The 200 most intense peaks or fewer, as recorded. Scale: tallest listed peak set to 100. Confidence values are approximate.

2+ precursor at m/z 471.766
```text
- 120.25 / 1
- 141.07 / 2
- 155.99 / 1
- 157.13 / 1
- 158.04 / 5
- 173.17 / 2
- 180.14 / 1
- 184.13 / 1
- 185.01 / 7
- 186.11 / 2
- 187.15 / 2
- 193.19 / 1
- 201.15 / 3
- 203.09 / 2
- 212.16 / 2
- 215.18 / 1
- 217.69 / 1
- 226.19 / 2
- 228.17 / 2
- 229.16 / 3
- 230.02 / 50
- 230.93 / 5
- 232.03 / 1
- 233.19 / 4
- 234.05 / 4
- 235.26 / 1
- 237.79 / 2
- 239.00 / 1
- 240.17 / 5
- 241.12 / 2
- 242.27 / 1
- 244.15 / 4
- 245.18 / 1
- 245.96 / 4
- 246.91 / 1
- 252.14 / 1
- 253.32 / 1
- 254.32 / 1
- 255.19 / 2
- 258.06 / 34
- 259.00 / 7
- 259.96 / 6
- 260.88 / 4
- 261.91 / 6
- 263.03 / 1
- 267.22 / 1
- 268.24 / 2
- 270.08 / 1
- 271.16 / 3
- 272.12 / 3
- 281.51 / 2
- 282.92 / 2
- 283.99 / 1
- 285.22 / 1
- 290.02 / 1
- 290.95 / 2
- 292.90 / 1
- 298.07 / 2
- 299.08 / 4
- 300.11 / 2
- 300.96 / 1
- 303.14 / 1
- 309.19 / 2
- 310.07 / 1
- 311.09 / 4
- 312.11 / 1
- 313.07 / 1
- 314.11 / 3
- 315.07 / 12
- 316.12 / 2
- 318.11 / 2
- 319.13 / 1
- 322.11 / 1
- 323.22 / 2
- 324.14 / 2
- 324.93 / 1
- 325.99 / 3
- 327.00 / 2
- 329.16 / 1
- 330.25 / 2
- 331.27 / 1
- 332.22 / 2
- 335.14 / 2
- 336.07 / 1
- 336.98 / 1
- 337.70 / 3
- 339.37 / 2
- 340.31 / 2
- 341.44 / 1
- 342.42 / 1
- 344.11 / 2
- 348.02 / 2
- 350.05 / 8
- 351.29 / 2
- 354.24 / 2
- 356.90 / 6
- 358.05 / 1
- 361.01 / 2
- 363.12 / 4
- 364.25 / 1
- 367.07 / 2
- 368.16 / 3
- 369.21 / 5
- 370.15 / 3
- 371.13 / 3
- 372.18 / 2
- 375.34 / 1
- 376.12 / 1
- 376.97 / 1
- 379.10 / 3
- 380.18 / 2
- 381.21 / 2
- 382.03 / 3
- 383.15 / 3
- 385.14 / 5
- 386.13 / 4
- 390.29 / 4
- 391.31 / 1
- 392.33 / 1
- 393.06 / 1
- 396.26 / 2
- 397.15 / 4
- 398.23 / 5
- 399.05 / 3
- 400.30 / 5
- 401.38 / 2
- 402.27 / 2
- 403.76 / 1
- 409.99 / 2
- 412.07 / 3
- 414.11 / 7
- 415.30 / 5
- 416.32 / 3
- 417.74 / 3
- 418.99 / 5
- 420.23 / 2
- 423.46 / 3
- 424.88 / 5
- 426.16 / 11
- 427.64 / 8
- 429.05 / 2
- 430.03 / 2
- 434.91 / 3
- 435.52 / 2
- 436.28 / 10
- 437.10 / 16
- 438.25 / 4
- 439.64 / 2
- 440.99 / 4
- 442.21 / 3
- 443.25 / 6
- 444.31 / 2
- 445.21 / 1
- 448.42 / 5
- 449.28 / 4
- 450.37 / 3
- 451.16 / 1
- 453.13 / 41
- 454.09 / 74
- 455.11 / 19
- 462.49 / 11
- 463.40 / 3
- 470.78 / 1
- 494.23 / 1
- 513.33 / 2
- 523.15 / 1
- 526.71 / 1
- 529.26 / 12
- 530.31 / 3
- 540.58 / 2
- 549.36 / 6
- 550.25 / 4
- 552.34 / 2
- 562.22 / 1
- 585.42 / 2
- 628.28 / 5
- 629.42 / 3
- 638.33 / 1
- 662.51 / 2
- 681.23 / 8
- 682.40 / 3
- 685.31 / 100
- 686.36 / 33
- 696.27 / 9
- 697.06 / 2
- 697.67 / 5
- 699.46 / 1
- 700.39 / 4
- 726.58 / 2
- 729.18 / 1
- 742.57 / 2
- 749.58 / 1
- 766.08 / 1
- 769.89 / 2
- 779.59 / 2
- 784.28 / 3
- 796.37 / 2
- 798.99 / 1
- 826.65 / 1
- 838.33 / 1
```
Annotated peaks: 244.15 y2 +PK | 529.26 y5 +VDA | 685.31 y7 +GV | 258.06 b2 +(cam)-TV | 414.11 b4 +GV | 681.23 b7-18 | 230.02 a2 | 315.07 b3 or y3 | 462.49 parent-18^2 | 530.31 y5 isotope | 682.40 b7-18 isotope | 686.36 y7 isotope
Putative peptide: (cam)-TVGVVDAPK
Reliability: 35%
Neutral mass: 941.517 Da

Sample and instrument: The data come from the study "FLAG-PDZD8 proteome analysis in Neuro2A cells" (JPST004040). Organism: Mus musculus. The study identifies proteins that co-purify with PDZD8 in mouse Neuro2A neuroblastoma cells. FLAG-PDZD8 complexes were immunopurified from cells stably expressing FLAG-PDZD8 or a control vector, separated by SDS-PAGE, and analysed by shotgun proteomics. Peptides found in the control were subtracted from those in the FLAG-PDZD8 sample. The sample: strain: Neuro2A; material: cells; extract: anti-FLAG immunoprecipitate, SDS-PAGE gel. Proteins were proteolysed with trypsin. Measured on LTQ Orbitrap. MS2 resolution: low (0.5 m/z tolerance).